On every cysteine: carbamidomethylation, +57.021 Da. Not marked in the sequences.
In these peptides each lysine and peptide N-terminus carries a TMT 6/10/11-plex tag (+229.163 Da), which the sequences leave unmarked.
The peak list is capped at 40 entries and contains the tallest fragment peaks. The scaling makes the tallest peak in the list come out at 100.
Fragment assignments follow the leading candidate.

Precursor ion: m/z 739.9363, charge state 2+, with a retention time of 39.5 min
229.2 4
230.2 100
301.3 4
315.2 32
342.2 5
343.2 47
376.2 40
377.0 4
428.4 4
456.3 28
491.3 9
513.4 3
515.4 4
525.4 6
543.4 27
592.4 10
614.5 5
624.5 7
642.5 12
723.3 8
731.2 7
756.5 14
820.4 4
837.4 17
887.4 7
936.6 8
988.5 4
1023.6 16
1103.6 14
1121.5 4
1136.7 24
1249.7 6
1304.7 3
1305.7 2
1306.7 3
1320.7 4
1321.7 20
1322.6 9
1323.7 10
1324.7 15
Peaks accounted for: 376.2 (y1+ +K), 491.3 (y2+ +D), 592.4 (y3+ +T), 723.3 (y4+ +M), 837.4 (y5+ +N), 936.6 (y6+ +V), 1023.6 (y7+ +S), 1136.7 (y8+ +L), 343.2 (b1+ +I), 456.3 (b2+ +L), 543.4 (b3+ +S), 642.5 (b4+ +V), 756.5 (b5+ +N), 887.4 (b6+ +M), 988.5 (b7+ +T), 1103.6 (b8+ +D), 820.4 (y5-NH3+), 525.4 (b3-H2O+), 624.5 (b4-H2O+), 315.2 (a1+), 428.4 (a2+), 515.4 (a3+), 614.5 (a4+), 377.0 (y1+ 13C)
Potential peptides:
1. ILSVNMTDK (99%)
PTMs: only the fixed ones; Chemical formula: C59[13C]8H117N13[15N]2O19S; Calculated mass: 1477.8580 Da; Share of listed intensity explained: 64%; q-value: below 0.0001; From protein: Sucrase-isomaltase, intestinal (Mgam, A0A571BF69); Observed mass: 1477.858 Da; Order not shown by the fragments: none

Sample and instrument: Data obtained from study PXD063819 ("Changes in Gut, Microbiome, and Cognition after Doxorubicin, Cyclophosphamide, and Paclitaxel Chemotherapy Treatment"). The sample under study is from Mus musculus. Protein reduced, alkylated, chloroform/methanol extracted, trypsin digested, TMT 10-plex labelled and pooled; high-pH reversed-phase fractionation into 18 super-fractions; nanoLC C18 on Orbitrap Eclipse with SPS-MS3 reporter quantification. The protein sample was treated with trypsin for digestion. Data acquired on Orbitrap Eclipse. MS2 resolution: low (0.5 m/z tolerance).